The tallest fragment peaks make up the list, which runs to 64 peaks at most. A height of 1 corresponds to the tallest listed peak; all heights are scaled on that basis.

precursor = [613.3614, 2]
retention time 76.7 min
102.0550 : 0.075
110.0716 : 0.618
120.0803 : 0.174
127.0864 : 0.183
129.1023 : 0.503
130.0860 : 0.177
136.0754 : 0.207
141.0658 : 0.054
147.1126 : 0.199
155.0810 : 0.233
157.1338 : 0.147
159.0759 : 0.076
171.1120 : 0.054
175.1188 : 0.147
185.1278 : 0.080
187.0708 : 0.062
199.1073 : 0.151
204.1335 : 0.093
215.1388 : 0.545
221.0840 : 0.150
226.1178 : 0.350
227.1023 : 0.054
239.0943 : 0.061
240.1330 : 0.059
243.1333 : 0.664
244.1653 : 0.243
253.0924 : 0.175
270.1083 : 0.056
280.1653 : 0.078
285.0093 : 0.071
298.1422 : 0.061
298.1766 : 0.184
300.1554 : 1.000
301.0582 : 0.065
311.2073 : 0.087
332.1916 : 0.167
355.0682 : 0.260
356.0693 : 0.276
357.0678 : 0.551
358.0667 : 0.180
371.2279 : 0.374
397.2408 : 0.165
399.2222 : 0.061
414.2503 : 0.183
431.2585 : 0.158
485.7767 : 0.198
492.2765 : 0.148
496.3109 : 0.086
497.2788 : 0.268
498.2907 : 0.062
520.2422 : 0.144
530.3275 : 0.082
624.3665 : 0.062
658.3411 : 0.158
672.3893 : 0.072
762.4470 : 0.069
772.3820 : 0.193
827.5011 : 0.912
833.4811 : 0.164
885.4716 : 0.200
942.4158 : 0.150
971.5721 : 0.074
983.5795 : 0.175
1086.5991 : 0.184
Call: IEGVPTVVVQGK
Probability correct: 99%
PTMs: none
Theoretical neutral mass: 1224.7078 Da
Matched intensity: 46%
Bond coverage: 8 of 11
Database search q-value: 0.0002
Measured neutral mass: 1224.708 Da
Ion assignments: 147.1126 [y1+] | 204.1335 [y2+] | 332.1916 [y3+] | 431.2585 [y4+] | 530.3275 [y5+] | 827.5011 [y8+] | 414.2503 [y8++] | 983.5795 [y10+] | 243.1333 [b2+] | 300.1554 [b3+] | 399.2222 [b4+] | 129.1023 [y1-H2O+] | 130.0860 [y1-NH3+] | 215.1388 [a2+] | 371.2279 [a4+] | 280.1653 [internal VPT-H2O] | 298.1766 [internal VPT] | 397.2408 [internal VPTV] | 496.3109 [internal PTVVV] | 624.3665 [internal PTVVVQ] | 102.0550 [imm. E]

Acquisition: Cleaved with trypsin. For these measurements the instrument was Q Exactive HF and fragmentation was done by HCD.